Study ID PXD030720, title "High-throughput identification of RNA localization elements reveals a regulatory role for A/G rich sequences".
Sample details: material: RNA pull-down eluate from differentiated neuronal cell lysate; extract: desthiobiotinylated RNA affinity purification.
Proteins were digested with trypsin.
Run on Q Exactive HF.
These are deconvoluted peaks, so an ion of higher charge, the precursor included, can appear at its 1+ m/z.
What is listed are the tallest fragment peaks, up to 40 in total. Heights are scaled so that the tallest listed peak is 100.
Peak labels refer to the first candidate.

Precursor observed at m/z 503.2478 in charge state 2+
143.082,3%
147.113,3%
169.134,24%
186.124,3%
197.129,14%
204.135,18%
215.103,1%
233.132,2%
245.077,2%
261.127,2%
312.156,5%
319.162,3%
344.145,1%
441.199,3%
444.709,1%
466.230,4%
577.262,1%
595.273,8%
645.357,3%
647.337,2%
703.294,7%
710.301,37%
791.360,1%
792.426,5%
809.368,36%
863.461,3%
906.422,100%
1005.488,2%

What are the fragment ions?
147.11: y1, 204.14: y2, 319.16: y3, 466.23: y4, 595.27: y5, 710.30: y6, 809.37: y7, 906.42: y8, 197.13: b2, 186.12: y2-H2O, 577.26: y5-H2O, 791.36: y7-H2O, 444.71: y8-H2O++, 169.13: a2, 1005.49: prec, 215.10: internal VD, 245.08: internal DE, 312.16: internal PVD, 344.15: internal VDE, 441.20: internal PVDE, 703.29: internal PVDEFD

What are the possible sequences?
VPVDEFDGK (prob. 99%)

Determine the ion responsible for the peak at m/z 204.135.
Ion: y2. m/z: 204.135. Corresponds to the last 2 residues (GK), charge 1+.

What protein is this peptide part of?
ATP-dependent RNA helicase DDX1 (Ddx1, Q91VR5), residues 679 to 687.

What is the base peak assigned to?
The ion y8 gives the peak at m/z 906.422; it corresponds to the last 8 residues (PVDEFDGK), charge 1+.

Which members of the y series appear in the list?
y1, y2, y3, y4, y5, y6, y7 and y8.